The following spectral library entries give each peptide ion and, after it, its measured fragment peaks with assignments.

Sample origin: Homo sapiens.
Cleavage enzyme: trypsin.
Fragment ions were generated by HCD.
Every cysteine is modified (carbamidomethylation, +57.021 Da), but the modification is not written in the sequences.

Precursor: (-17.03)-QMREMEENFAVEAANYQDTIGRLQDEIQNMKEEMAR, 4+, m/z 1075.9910
120.080 57 Imm-F
136.075 16 Imm-Y
175.119 17 y1
229.118 14 internal VE
300.154 13 internal AVE
377.196 13 y3
516.198 16 b8^2+
575.736 14
589.731 59 b9^2+
625.251 37 b10^2+
659.266 15 b5
674.788 13 b11^2+
788.303 19 b6
917.345 27 b7
974.465 17 y16^2+
1008.452 24 y8
1031.387 100 b8
1081.536 20 y18^2+
1136.524 13 y9
1139.052 28 y19^2+
1178.462 29 b9
1203.078 24 y20^2+
1203.581 39 y20^2+ iso1
1249.492 63 b10
1251.510 15
1284.610 18 y21^2+
1333.613 21
1341.626 39 y22^2+
1347.614 18
1348.552 31 b11
1349.574 14
1377.150 34 y23^2+
1404.671 14
1412.663 37 y24^2+
1469.177 26
1477.182 35 y25^2+
1477.704 49
1518.726 12
1526.725 31 y26^2+
1562.754 13
Estimated probability: 99%